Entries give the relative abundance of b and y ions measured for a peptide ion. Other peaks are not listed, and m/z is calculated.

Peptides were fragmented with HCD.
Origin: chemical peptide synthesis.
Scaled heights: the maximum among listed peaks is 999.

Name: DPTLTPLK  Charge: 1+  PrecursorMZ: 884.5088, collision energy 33
147.11	130	y1+
213.09	40	b2+
260.20	90	y2+
314.13	230	b3+
357.25	999	y3+
427.22	110	b4+
458.30	300	y4+
528.27	280	b5+
571.38	60	y5+
625.32	20	b6+
672.43	30	y6+
738.40	20	b7+
769.48	430	y7+

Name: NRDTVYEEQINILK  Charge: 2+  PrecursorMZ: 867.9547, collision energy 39
147.11	509	y1+
260.20	420	y2+
271.15	120	b2+
373.28	60	y3+
386.18	200	b3+
439.70	110	b7++
487.23	120	b4+
487.32	80	y4+
504.23	100	b8++
586.29	669	b5+
600.41	20	y5+
624.80	30	b10++
749.36	669	b6+
878.40	959	b7+
1007.44	879	b8+
1135.50	999	b9+
1248.59	120	b10+
1362.63	500	b11+

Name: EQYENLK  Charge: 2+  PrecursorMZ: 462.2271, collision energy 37
147.11	969	y1+
258.11	120	b2+
260.20	809	y2+
333.68	30	y5++
374.24	999	y3+
421.17	10	b3+
503.28	819	y4+
666.35	879	y5+
794.40	20	y6+

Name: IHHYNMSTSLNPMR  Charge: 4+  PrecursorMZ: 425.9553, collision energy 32
175.12	270	y1+
202.11	220	y3++
251.15	110	b2+
259.13	10	y4++
306.16	180	y2+
333.16	180	b5++
388.21	100	b3+
398.68	170	b6++
403.21	999	y3+
442.20	180	b7++
484.22	70	y12+++
492.72	50	b8++
517.26	300	y4+
536.24	30	b9++
551.27	40	b4+
665.32	140	b5+
796.36	120	b6+
883.39	40	b7+
984.44	10	b8+
1071.47	20	b9+

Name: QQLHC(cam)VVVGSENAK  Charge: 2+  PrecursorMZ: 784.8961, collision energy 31
147.11	260	y1+
218.15	250	y2+
257.12	400	b2+
332.19	430	y3+
370.21	70	b3+
461.24	90	y4+
507.27	170	b4+
548.27	190	y5+
600.30	619	y11++
605.29	999	y6+
656.84	320	y12++
667.30	210	b5+
704.36	649	y7+
766.37	300	b6+
803.43	709	y8+
865.43	310	b7+
902.49	480	y9+
964.50	150	b8+
1062.52	849	y10+
1199.58	579	y11+
1237.60	60	b11+
1312.67	320	y12+

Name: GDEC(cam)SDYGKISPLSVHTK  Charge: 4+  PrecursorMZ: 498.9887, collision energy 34
147.11	140	y1+
173.06	490	b2+
193.11	30	y3++
242.65	30	y4++
248.16	200	y2+
261.16	20	y7+++
286.16	50	y5++
302.10	70	b3+
385.22	420	y3+
391.23	470	y7++
434.75	160	y8++
443.92	40	y12+++
462.13	20	b4+
484.29	180	y4+
511.28	40	y14+++
555.34	50	y10++
564.62	70	y15+++
571.32	999	y5+
583.85	150	y11++
606.75	30	b11++
664.19	20	b6+
665.38	230	y12++
684.40	300	y6+
722.89	110	y13++
766.41	180	y14++
781.46	559	y7+
846.42	40	y15++
868.49	360	y8+
981.57	140	y9+
1125.45	20	b10+

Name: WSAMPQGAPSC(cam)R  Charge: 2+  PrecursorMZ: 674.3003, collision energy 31
175.12	20	y1+
274.12	50	b2+
345.16	210	b3+
436.71	240	y8++
476.20	20	b4+
502.23	50	y9++
519.23	130	y4+
590.27	30	y5+
647.29	140	y6+
758.33	10	b7+
775.35	60	y7+
872.40	999	y8+
1003.44	70	y9+
1074.48	80	y10+
1161.51	50	y11+